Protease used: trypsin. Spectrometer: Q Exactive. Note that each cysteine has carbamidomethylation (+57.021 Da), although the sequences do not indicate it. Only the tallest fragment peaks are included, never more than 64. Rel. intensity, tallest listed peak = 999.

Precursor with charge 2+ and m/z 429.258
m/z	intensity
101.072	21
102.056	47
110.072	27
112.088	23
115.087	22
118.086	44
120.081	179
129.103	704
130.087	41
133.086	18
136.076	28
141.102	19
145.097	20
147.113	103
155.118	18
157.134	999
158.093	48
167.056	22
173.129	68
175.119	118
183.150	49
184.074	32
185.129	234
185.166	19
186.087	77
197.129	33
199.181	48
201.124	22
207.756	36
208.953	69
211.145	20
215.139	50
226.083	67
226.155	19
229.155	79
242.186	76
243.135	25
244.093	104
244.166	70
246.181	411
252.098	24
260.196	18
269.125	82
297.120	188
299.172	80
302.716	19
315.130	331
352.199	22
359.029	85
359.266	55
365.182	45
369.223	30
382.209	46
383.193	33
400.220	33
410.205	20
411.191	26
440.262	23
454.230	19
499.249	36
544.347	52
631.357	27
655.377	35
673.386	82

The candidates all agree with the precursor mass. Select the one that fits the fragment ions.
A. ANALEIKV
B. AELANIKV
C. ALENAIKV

ALENAIKV, listed as C.

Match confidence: 99%
Assigned peaks: 102.056 [E immonium], 118.086 [y(1)], 157.134 [a(2)], 185.129 [b(2)], 229.155 [y(2)-NH3], 246.181 [y(2)], 297.120 [int(ENA-H2O)], 299.172 [int(NAI)], 315.130 [int(ENA)], 359.266 [y(3)], 410.205 [b(4)-H2O], 411.191 [b(4)-NH3], 499.249 [b(5)], 544.347 [y(5)], 655.377 [y(6)-H2O], 673.386 [y(6)]